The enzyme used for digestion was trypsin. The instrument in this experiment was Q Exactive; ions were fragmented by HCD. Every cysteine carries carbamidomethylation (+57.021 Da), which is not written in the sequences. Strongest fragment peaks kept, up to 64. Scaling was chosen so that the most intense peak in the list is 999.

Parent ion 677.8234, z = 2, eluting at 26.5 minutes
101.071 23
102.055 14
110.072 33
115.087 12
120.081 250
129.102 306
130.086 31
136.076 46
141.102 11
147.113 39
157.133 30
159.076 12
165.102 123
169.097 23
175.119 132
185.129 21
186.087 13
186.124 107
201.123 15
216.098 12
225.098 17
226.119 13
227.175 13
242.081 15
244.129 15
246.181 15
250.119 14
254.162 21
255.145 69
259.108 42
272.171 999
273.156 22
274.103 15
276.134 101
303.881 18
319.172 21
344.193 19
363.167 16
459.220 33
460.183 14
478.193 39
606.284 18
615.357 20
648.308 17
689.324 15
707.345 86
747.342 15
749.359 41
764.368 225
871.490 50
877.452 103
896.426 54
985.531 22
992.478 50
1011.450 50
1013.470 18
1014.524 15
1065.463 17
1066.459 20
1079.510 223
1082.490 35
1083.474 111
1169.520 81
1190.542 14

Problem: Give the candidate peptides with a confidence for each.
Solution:
  GKSADFTNFDPR [very high]

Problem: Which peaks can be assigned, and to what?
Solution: 272.171 y2, 120.081 Imm-F, 175.119 y1, 1083.474 b10, 186.124 b2, 1169.520 y10, 255.145 b3-18, 896.426 y7, 1011.450 y8, 749.359 y6, 478.193 internal-DFTN, 1082.490 y9, 459.220 b5, 169.097 b2-17, 273.156 b3, 254.162 y2-18, 1066.459 b10-18 iso1, 344.193 b4, 606.284 b6, 648.308 y5, 1065.463 b10-18, 363.167 internal-FTN, 689.324 b7-18, 274.103 internal-SAD, 216.098 internal-TN, 159.076 internal-SA

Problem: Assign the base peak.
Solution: It is y2 at m/z 272.171: the last 2 residues (PR), charge 1+.